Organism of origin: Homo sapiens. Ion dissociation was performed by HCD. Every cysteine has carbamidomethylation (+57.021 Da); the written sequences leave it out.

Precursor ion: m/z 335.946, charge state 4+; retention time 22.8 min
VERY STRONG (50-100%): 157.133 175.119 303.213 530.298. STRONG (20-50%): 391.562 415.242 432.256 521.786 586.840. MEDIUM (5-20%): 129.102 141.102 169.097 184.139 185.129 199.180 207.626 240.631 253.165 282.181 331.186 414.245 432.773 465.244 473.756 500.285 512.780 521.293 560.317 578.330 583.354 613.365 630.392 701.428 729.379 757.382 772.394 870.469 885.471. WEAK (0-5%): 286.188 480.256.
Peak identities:
- 141.102: a2
- 157.133: int AL-28
- 169.097: b2
- 175.119: y1
- 185.129: int AL
- 207.626: y3-18^2
- 282.181: b3
- 286.188: y2-17
- 303.213: y2
- 331.186: y5^2
- 391.562: y9^3
- 414.245: y3-18
- 415.242: y10^3
- 432.256: y3
- 465.244: y7-17^2
- 473.756: y7^2
- 500.285: int IRET
- 521.293: y8-18^2
- 521.786: y8-17^2
- 530.298: y8^2
- 560.317: y4
- 578.330: y9-17^2
- 586.840: y9^2
- 772.394: y6-18
Ranking: {"PALIRETQEKR": "confident"}
Modified residues: none; Monoisotopic mass: 1339.7572 Da; Bond coverage: 9 of 10; From protein: Serine--tRNA ligase, cytoplasmic (SARS1, P49591); Protein positions: 16-26; Order not shown by the fragments: R5-E6